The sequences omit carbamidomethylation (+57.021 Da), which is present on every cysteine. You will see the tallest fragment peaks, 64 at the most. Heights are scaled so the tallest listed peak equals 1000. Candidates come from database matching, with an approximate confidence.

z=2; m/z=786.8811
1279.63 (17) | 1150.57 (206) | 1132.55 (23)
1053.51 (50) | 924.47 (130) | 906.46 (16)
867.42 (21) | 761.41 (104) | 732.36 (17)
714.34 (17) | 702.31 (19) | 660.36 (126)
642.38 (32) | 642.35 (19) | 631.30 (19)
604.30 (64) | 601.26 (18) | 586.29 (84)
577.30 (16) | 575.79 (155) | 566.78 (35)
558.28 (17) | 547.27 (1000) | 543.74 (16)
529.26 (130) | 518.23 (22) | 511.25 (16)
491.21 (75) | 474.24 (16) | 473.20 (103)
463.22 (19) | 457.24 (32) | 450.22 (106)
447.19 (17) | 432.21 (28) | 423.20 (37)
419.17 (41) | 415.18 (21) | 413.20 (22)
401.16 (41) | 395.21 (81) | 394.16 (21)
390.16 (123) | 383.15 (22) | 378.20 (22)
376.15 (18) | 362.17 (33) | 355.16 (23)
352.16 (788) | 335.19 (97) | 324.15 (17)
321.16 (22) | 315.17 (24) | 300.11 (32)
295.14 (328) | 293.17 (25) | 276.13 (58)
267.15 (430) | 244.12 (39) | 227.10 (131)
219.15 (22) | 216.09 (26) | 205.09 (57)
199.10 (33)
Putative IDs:
1. FFGAPEYTLPN(+0.98)STK [0.99]
Molecular formula: C74H105N15O23; Calculated mass: 1571.7508 Da; Precursor mass error: -2.0 ppm; Share of listed intensity explained: 80%; Protein match: Tail tubular protein B (gp34, A9J7C0); Taxon: Pseudomonas phage; Neutral mass: 1571.748 Da; Order taken from the database: S12-K14
Fragment annotation: a2 = 267.15 | int(FGA) = 276.13 | b2 = 295.14 | y3 = 335.19 | b3 = 352.16 | int(GAPE) = 355.16 | int(PEY) = 390.16 | int(EYT) = 394.16 | a4 = 395.21 | int(PN(+0.98)ST) = 401.16 | b4 = 423.20 | y4-H2O = 432.21 | y4 = 450.22 | int(PEYT) = 491.21 | y5-H2O = 529.26 | y5 = 547.27 | y10-H2O(2+) = 566.78 | y10(2+) = 575.79 | int(PEYTL) = 604.30 | y12-NH3(2+) = 631.30 | y6-H2O = 642.35 | y6 = 660.36 | y7 = 761.41 | y8-H2O = 906.46 | y8 = 924.47 | y9 = 1053.51 | y10-H2O = 1132.55 | y10 = 1150.57

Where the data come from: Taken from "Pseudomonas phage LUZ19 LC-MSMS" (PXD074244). The biological material was derived from Pseudomonas phage LUZ19. Proteomic characterisation of purified virions of the lytic Pseudomonas aeruginosa phage LUZ19, done alongside cryo-electron microscopy of the virion structure and cryo-electron tomography of its attachment to host cells. A single sample was analysed to identify the virion proteins. The protease here was trypsin. Spectrometer: impact II.